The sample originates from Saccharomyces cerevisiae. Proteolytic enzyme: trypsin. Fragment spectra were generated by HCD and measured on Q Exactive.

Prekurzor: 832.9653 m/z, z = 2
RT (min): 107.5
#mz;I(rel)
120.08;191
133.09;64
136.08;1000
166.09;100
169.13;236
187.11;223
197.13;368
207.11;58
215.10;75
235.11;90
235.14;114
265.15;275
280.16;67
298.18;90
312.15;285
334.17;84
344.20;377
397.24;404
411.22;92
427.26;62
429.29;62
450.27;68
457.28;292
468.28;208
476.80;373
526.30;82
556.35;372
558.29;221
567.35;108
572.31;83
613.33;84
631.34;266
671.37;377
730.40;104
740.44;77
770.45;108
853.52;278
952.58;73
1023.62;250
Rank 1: DVPVFLVPSLVAYVF
Confidence: 99%
Also possible: -
Monoisotopic mass: 1663.9225 Da | Error: -3.9 ppm | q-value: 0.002 | Source protein: Clustered mitochondria protein 1 (CLU1, Q03690) | Residues: 831-845 | Taxon: Saccharomyces cerevisiae | Observed mass: 1663.916 Da | Cleavage: one end was not made by the enzyme | Residues whose order the peaks leave open: D1-V2, P8-Y13
Peak annotations: {"immonium Y": 136.08, "internal LVPS": 397.24, "internal PVF": 344.20, "b6": 671.37, "internal PVFLV": 556.35, "internal PVFL": 457.28, "b3": 312.15, "y2": 265.15, "internal PSLVAY": 631.34, "a2": 187.11, "b5": 558.29, "internal PSLVA": 468.28, "immonium F": 120.08, "b7": 770.45, "y1": 166.09, "b4": 411.22, "internal PSL": 298.18, "internal VAY": 334.17, "b2": 215.10, "internal PSL-H2O": 280.16}